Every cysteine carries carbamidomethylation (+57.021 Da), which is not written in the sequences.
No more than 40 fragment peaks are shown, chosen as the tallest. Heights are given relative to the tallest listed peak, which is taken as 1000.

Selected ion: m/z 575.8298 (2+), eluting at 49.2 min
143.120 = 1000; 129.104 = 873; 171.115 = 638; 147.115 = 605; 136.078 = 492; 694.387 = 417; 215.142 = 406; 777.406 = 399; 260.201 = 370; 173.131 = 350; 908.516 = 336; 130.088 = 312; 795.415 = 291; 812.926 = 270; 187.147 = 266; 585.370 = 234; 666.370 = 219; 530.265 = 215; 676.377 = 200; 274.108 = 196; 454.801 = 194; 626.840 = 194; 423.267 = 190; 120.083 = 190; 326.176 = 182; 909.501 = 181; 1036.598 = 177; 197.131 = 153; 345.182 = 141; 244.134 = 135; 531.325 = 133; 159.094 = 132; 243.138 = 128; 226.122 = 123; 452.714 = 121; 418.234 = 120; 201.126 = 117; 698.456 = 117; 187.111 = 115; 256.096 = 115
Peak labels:
147.115 → y1
418.234 → y4
531.325 → y5
694.387 → y6
908.516 → y8
243.138 → b2
129.104 → y1-H2O
130.088 → y1-NH3
201.126 → y2-NH3
676.377 → y6-H2O
326.176 → b3-H2O
215.142 → a2
136.078 → Y immonium
Candidate: ELTIYIEAAK
Posterior probability: 90%
Elemental formula: C53H87N11O17
Monoisotopic mass: 1149.6281 Da
Precursor mass error: +14.7 ppm
Bond coverage: 5 of 9
Precursor neutral mass: 1149.645 Da
Residues the ladder does not order: E1-L2, T3-I4, E7-A9
Probable co-eluting peptide: VASDVSEKIEGWYLK (3+), giving b2 171.115, y2 260.201, y3 423.267, y5 666.370, y6 795.415, y8 1036.598

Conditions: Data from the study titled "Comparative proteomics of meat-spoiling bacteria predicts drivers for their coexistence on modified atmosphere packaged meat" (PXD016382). Digested with trypsin. Note that the data were acquired on Q Exactive HF-X with HCD fragmentation.